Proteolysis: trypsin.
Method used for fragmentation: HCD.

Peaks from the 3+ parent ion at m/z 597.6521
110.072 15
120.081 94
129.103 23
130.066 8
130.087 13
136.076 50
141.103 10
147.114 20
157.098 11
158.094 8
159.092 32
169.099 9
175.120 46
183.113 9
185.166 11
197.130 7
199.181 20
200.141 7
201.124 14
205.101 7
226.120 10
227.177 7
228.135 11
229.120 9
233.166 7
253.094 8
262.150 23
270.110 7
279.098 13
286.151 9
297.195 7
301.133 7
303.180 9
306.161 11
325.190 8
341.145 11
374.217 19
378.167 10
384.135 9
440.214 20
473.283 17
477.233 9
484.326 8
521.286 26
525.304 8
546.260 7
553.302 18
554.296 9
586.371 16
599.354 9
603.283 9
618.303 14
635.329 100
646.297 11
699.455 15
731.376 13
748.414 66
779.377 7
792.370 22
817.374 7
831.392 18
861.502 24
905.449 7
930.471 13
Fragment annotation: 175.12 -> y1+, 303.18 -> y2+, 374.22 -> y3+, 521.29 -> y4+, 635.33 -> y5+, 748.41 -> y6+, 861.50 -> y7+, 229.12 -> b2+, 553.30 -> b6+, 831.39 -> b8+, 930.47 -> b9+, 158.09 -> y1-NH3+, 286.15 -> y2-NH3+, 618.30 -> y5-NH3+, 201.12 -> a2+, 525.30 -> a6+, 141.10 -> internal PA-CO, 169.10 -> internal PA, 199.18 -> internal LI-CO, 200.14 -> internal IN-CO, 226.12 -> internal GPA, 227.18 -> internal LI, 228.14 -> internal IN, 270.11 -> internal DGP, 279.10 -> internal YD, 325.19 -> internal GPAV, 341.15 -> internal DGPA, 378.17 -> internal VYD, 546.26 -> internal PAVYD, 120.08 -> Imm-F, 136.08 -> Imm-Y
Hits: {"IDGPAVYDVLINFAQR": "99%"}
Modified residues: none | Molecular formula: C82H127N21O24 | Monoisotopic mass: 1789.9363 Da | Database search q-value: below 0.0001 | Order not fixed by the main ion series: I1-D2, G3-V6, Y7-D8